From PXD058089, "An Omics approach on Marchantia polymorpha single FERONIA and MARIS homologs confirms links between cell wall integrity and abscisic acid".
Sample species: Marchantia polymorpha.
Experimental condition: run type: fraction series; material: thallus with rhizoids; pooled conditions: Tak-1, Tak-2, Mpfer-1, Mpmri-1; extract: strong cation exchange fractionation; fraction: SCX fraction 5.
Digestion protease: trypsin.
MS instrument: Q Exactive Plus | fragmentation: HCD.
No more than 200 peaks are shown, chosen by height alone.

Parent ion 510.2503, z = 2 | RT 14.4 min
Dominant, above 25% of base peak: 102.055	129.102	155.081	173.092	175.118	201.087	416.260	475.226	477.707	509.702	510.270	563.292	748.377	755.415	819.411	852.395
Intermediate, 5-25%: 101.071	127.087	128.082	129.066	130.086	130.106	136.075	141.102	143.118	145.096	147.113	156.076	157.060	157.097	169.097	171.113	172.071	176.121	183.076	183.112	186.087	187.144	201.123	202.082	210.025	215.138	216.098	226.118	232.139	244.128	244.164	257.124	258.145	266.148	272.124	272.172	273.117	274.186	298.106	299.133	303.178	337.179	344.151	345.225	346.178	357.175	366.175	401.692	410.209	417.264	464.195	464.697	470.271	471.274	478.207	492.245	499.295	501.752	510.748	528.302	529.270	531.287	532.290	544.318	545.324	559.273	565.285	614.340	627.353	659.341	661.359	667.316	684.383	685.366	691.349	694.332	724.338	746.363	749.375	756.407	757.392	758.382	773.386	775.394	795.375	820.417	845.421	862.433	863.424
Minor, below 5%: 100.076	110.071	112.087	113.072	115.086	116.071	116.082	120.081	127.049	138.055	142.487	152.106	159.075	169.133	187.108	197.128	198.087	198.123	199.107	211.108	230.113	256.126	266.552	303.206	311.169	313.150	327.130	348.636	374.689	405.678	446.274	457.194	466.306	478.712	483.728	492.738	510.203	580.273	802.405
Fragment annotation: 101.071 [immonium Q], 102.055 [immonium E], 112.087 [immonium R-NH3], 173.092 [a2], 175.118 [y1], 176.121 [y1+i], 183.076 [b2-H2O], 201.087 [b2], 244.128 [a3], 257.124 [int AGQ], 272.124 [b3], 303.178 [y2], 346.178 [y5(2+)], 366.175 [y6-NH3(2+)], 374.689 [y6(2+)], 401.692 [y7-NH3(2+)], 410.209 [y7(2+)], 416.260 [y3], 417.264 [y3+i], 499.295 [y4-CH4SO], 563.292 [y4], 627.353 [y5-CH4SO], 691.349 [y5], 748.377 [y6], 749.375 [y6+i], 755.415 [y7-CH4SO], 819.411 [y7], 820.417 [y7+i]
Likeliest peptide: AEAGQM[+15.9949]LQR
Est. probability: 99%
PTMs: oxidation on M6
Calculated mass: 1018.4866 Da
Error: -0.5 ppm
Explained intensity: 34%
Bonds covered: 7 of 8
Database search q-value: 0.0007
Neutral mass: 1018.486 Da
Residues the ladder does not order: A1-E2